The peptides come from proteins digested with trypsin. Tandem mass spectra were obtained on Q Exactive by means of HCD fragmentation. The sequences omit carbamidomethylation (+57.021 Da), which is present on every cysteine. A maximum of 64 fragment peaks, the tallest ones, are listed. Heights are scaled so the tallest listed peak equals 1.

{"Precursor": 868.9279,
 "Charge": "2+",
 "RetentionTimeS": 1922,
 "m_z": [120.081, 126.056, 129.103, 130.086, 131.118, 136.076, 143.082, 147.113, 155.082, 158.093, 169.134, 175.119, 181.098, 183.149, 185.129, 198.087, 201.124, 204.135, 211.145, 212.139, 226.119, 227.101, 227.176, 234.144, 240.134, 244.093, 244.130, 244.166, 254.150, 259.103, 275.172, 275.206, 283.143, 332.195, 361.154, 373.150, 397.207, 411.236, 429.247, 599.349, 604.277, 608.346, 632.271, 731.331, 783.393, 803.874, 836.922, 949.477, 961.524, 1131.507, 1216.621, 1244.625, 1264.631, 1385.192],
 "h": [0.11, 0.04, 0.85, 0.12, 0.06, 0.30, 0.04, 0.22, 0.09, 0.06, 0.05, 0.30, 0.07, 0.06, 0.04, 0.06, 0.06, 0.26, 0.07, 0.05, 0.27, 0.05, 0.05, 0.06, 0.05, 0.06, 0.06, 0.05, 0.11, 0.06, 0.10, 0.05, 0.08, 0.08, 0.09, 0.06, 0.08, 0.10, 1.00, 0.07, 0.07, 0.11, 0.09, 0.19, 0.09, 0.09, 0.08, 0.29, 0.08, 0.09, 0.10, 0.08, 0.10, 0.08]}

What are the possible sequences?
KDCEVVM[Oxidation]M[Oxidation]IGLPGAGK
Confidence: confident, 99%

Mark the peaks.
[(147.113, "y1+"), (204.135, "y2+"), (275.172, "y3+"), (332.195, "y4+"), (429.247, "y5+"), (599.349, "y7+"), (244.130, "b2+"), (632.271, "b5+"), (731.331, "b6+"), (129.103, "y1-H2O+"), (130.086, "y1-NH3+"), (226.119, "b2-H2O+"), (227.101, "b2-NH3+"), (604.277, "a5+"), (836.922, "prec-CH4SO++"), (283.143, "internal PGAG")]

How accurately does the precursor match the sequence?
Expected m/z 868.9226; deviation +6.1 ppm.